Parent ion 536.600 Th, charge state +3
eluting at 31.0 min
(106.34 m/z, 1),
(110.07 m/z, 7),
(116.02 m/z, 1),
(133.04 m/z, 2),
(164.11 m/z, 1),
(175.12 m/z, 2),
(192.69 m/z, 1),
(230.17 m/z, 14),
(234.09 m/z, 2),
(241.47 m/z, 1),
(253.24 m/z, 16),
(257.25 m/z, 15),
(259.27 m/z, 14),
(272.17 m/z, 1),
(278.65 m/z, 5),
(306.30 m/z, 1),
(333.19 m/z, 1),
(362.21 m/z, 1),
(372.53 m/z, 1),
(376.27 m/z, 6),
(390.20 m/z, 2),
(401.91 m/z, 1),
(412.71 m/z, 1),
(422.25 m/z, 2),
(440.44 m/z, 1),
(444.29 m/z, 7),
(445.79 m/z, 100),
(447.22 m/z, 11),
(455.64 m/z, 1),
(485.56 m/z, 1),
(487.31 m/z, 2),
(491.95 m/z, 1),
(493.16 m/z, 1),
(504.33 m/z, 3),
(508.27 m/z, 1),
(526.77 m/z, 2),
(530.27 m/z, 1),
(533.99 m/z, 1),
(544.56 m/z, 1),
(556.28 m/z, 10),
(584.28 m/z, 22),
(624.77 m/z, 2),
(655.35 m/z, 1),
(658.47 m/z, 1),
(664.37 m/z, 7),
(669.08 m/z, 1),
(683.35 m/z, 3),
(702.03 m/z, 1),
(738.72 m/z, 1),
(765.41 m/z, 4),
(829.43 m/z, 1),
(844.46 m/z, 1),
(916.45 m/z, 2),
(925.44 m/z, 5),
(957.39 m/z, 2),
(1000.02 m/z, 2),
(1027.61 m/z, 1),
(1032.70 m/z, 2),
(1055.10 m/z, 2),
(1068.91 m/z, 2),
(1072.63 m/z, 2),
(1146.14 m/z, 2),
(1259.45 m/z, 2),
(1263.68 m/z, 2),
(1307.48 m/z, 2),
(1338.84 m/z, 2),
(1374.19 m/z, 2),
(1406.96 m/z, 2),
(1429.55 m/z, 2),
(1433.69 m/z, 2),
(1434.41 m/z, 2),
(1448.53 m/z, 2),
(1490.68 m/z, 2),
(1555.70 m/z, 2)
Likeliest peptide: [TMT6plex]-C[Carbamidomethyl]GHVC[Carbamidomethyl]TC[Carbamidomethyl]QK[TMT6plex] 99%
Modified residues: a TMT 6/10/11-plex tag on the N-terminus, carbamidomethylation on C1, carbamidomethylation on C5, carbamidomethylation on C7 and a TMT 6/10/11-plex tag on K9 | Theoretical neutral mass: 1606.7784 Da | Cleavages seen: 8 of 8 | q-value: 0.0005 | From protein: E3 ubiquitin-protein ligase LRSAM1 (MGAL_10B079817, A0A8B6GTB2) | Protein positions: 761-769 | Taxon: Mytilus galloprovincialis | Precursor neutral mass: 1606.778 Da
Fragment ions:
mz,ion
376.27,y1
504.33,y2
664.37,y3
765.41,y4
925.44,y5
390.20,b1
447.22,b2
584.28,b3
683.35,b4
487.31,y2-NH3
362.21,a1
556.28,a3
655.35,a4
110.07,H immonium
133.04,C(cam) immonium
230.17,whole tag

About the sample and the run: Taxon: Mytilus galloprovincialis. The sample: run type: fraction series; material: gills; mixed conditions: control, solvent control (acetone) and TDCPP 10 µg/L at 7 and 28 days; extract: high pH reversed-phase peptide fraction; fraction: fraction 5. Proteolytic enzyme: trypsin. Spectra from LTQ Orbitrap Elite.